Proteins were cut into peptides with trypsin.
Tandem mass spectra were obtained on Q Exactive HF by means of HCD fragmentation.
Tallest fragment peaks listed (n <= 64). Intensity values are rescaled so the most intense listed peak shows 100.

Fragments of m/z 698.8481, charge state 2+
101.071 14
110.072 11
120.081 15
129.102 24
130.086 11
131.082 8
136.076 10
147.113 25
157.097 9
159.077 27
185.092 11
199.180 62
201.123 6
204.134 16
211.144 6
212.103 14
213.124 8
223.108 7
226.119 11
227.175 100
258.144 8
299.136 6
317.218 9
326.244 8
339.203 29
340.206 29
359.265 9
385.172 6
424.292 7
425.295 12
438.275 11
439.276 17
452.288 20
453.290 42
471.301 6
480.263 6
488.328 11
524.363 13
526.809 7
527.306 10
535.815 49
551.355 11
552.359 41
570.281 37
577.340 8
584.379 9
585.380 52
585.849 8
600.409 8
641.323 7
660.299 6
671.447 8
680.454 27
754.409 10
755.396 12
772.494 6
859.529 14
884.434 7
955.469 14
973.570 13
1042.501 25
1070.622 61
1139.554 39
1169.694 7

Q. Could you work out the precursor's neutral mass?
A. Mass (neutral) 1395.682 Da, computed as (m/z − 1.00728) × 2.

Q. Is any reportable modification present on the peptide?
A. No.

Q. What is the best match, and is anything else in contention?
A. SAVPSAEFQWFK
Confidence in the match: 99%

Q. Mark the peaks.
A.
1139.554: y9
570.281: y9++
159.077: b2
1042.501: y8
147.113: y1
129.102: y1-H2O
120.081: Imm-F
955.469: y7
101.071: Imm-Q
755.396: y5
130.086: y1-NH3
131.082: a2
258.144: b3
884.434: y6
660.299: PSAEFQ internal
385.172: PSAE internal
480.263: y3